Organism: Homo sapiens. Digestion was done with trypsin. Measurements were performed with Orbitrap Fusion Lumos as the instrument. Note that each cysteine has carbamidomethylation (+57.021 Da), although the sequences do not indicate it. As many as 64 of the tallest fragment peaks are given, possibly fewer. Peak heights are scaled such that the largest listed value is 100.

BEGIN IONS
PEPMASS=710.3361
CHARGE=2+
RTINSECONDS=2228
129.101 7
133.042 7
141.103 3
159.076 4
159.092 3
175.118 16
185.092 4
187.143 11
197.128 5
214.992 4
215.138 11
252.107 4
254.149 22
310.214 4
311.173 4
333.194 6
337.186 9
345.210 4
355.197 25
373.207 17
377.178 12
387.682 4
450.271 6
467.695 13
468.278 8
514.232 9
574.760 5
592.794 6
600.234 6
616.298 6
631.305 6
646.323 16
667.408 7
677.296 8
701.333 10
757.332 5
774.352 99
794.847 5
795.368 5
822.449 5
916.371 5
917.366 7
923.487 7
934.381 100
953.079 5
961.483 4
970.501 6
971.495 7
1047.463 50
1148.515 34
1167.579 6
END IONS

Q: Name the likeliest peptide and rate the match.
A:
- GTLTLCPYHSDR (0.99)

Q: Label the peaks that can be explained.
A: y7 at 934.38, y6 at 774.35, y8 at 1047.46, y9 at 1148.52, b4-H2O at 355.20, b3-H2O at 254.15, b4 at 373.21, y1 at 175.12, b6 at 646.32, y7++ at 467.70, y3 at 377.18, int(TL-CO) at 187.14, int(TL) at 215.14, prec-H2O++ at 701.33, y4 at 514.23, y5 at 677.30, b5-H2O at 468.28, y7-NH3 at 917.37, imm(C(cam)) at 133.04, y10++ at 631.31, int(TL-H2O) at 197.13, y7-H2O at 916.37, y9++ at 574.76, y6-NH3 at 757.33, b2 at 159.08, a4 at 345.21, y6++ at 387.68

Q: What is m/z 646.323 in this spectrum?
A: m/z 646.323, ion b6, the first 6 residues (GTLTLC), charge 1+.

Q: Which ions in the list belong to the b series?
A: b2, b4 and b6.

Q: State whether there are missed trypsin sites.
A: There are none.